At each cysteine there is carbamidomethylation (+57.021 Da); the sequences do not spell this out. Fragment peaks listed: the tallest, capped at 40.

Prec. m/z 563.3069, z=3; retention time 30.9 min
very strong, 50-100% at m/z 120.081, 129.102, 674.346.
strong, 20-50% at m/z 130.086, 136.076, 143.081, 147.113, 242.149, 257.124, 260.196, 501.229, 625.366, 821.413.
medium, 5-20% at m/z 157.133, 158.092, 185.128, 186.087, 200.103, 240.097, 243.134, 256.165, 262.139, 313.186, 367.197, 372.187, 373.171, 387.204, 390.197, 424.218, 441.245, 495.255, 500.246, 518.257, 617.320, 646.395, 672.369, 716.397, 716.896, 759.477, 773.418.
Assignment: AANAQDTEKLMAALIK
Certainty: 90%
Runners-up: n/a
Share of listed intensity explained: 38%
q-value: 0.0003
Stretches of unproven order: A4-K9, M11-L14
Annotation: 129.102 y1-H2O, 130.086 y1-NH3, 143.081 b2, 147.113 y1, 240.097 b3-NH3, 256.165 internal AAL, 257.124 b3, 260.196 y2, 387.204 internal LMAA, 646.395 y6, 672.369 y12-NH3++, 716.397 y13++, 716.896 y13++ isotope, 759.477 y7, 773.418 y14++
Looks chimeric with: LQQALALEFGVQQDK/3 at m/z 563.31, with 242.149 b2, 262.139 y2, 390.197 y3, 441.245 b4, 518.257 y4, 625.366 b6, 674.346 y6, 821.413 y7

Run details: Cleaved with trypsin. Spectra from Q Exactive, fragmentation method HCD.